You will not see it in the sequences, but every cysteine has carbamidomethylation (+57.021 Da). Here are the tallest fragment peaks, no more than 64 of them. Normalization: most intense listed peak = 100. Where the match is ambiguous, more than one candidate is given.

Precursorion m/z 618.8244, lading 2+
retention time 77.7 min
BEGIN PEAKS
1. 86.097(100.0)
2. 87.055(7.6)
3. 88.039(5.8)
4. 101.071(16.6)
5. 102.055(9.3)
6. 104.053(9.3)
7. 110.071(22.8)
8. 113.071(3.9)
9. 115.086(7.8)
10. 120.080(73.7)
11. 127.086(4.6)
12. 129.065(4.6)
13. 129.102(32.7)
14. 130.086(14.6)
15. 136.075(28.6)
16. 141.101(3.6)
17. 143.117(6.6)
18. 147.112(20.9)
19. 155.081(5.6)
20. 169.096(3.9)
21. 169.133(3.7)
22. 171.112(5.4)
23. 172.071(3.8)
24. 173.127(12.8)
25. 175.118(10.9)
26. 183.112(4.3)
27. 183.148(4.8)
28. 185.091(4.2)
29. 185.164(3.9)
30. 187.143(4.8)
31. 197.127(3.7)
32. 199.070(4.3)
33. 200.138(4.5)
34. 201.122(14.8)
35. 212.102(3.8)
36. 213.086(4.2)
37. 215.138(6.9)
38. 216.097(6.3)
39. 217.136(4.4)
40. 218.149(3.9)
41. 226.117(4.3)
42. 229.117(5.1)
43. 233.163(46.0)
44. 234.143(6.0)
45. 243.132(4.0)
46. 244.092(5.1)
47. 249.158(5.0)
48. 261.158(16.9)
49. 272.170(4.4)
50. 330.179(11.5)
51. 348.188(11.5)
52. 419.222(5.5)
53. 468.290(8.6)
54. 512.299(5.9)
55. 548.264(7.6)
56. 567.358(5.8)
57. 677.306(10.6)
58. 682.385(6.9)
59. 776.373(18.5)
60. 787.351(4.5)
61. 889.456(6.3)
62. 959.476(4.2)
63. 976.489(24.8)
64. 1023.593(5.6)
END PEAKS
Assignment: FLSIVEEANSK
Reliability: 0.99
Elemental formula: C55H89N13O19; Bond coverage: 9 of 10; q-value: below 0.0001; Neutral mass: 1235.634 Da
Interpreted peaks:
BEGIN PEAKS
1. 86.097(100.0) <imm. L/I>
2. 87.055(7.6) <imm. N>
3. 88.039(5.8) <none>
4. 101.071(16.6) <none>
5. 102.055(9.3) <imm. E>
6. 104.053(9.3) <none>
7. 110.071(22.8) <none>
8. 113.071(3.9) <none>
9. 115.086(7.8) <none>
10. 120.080(73.7) <imm. F>
11. 127.086(4.6) <none>
12. 129.065(4.6) <none>
13. 129.102(32.7) <y1-H2O>
14. 130.086(14.6) <y1-NH3>
15. 136.075(28.6) <none>
16. 141.101(3.6) <none>
17. 143.117(6.6) <none>
18. 147.112(20.9) <y1>
19. 155.081(5.6) <none>
20. 169.096(3.9) <none>
21. 169.133(3.7) <none>
22. 171.112(5.4) <none>
23. 172.071(3.8) <none>
24. 173.127(12.8) <LS-CO internal>
25. 175.118(10.9) <none>
26. 183.112(4.3) <LS-H2O internal>
27. 183.148(4.8) <none>
28. 185.091(4.2) <none>
29. 185.164(3.9) <none>
30. 187.143(4.8) <none>
31. 197.127(3.7) <none>
32. 199.070(4.3) <none>
33. 200.138(4.5) <none>
34. 201.122(14.8) <LS internal>
35. 212.102(3.8) <none>
36. 213.086(4.2) <none>
37. 215.138(6.9) <none>
38. 216.097(6.3) <none>
39. 217.136(4.4) <none>
40. 218.149(3.9) <none>
41. 226.117(4.3) <none>
42. 229.117(5.1) <VE internal>
43. 233.163(46.0) <a2>
44. 234.143(6.0) <y2>
45. 243.132(4.0) <none>
46. 244.092(5.1) <none>
47. 249.158(5.0) <none>
48. 261.158(16.9) <b2>
49. 272.170(4.4) <none>
50. 330.179(11.5) <b3-H2O>
51. 348.188(11.5) <b3>
52. 419.222(5.5) <y4>
53. 468.290(8.6) <none>
54. 512.299(5.9) <none>
55. 548.264(7.6) <y5>
56. 567.358(5.8) <none>
57. 677.306(10.6) <y6>
58. 682.385(6.9) <none>
59. 776.373(18.5) <y7>
60. 787.351(4.5) <none>
61. 889.456(6.3) <b8>
62. 959.476(4.2) <none>
63. 976.489(24.8) <y9>
64. 1023.593(5.6) <none>
END PEAKS

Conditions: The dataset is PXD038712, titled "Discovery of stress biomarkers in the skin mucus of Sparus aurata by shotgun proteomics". Origin (species): Sparus aurata. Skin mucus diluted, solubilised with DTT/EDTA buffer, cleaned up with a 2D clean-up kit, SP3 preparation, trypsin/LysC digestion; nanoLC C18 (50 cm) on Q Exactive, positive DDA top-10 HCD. Sample conditions: material: skin mucus; treatment: hypoxia. Cleaved with trypsin. Acquisition was done on Q Exactive.